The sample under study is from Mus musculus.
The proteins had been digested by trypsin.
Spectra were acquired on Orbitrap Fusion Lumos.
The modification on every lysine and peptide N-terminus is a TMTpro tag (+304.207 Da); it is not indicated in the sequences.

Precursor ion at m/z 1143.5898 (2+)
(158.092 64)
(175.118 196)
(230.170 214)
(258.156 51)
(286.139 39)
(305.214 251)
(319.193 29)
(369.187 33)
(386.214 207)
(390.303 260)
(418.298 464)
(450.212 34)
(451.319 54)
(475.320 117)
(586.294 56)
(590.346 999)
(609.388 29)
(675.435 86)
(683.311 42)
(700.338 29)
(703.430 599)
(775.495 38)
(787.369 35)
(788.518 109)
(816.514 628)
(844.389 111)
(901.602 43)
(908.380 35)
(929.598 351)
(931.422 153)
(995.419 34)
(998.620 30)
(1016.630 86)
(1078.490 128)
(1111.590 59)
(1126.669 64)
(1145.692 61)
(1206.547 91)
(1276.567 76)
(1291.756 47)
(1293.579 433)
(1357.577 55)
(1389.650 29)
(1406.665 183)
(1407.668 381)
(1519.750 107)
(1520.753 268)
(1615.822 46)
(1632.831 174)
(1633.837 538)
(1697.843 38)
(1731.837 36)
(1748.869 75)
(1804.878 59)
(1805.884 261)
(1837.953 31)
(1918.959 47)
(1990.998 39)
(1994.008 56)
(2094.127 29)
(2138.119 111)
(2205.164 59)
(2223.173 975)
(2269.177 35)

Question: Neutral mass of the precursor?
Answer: That works out to 2285.165 Da: (m/z − 1.00728) × 2.

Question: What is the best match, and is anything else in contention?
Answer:
1) LGDLLISQFSGSNAEQM[Oxidation]R (confidence 0.99)

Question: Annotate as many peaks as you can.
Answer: 175.12 y(1) | 450.21 y(3) | 908.38 y(8) | 995.42 y(9) | 1357.58 y(12) | 418.30 b(1) | 475.32 b(2) | 590.35 b(3) | 703.43 b(4) | 816.51 b(5) | 929.60 b(6) | 1016.63 b(7) | 1291.76 b(9) | 158.09 y(1)-NH3 | 258.16 y(2)-CH4SO | 386.21 y(3)-CH4SO | 586.29 y(5)-CH4SO | 700.34 y(6)-CH4SO | 787.37 y(7)-CH4SO | 844.39 y(8)-CH4SO | 931.42 y(9)-CH4SO | 1078.49 y(10)-CH4SO | 1206.55 y(11)-CH4SO | 1293.58 y(12)-CH4SO | 1406.67 y(13)-CH4SO | 1519.75 y(14)-CH4SO | 1632.83 y(15)-CH4SO | 1804.88 y(17)-CH4SO | 998.62 b(7)-H2O | 1126.67 b(8)-H2O | 390.30 a(1) | 675.44 a(4) | 788.52 a(5) | 901.60 a(6) | 1111.59 parent-CH4SO²⁺ | 286.14 internal GDL | 305.21 cleaved tag

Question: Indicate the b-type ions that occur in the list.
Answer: b1, b2, b3, b4, b5, b6, b7 and b9.

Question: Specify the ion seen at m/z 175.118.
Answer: mz=175.118; ion=y(1); description=the last residue (R), charge 1+

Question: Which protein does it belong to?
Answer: Rho guanine nucleotide exchange factor 2 (Arhgef2, Q60875), residues 319 to 336.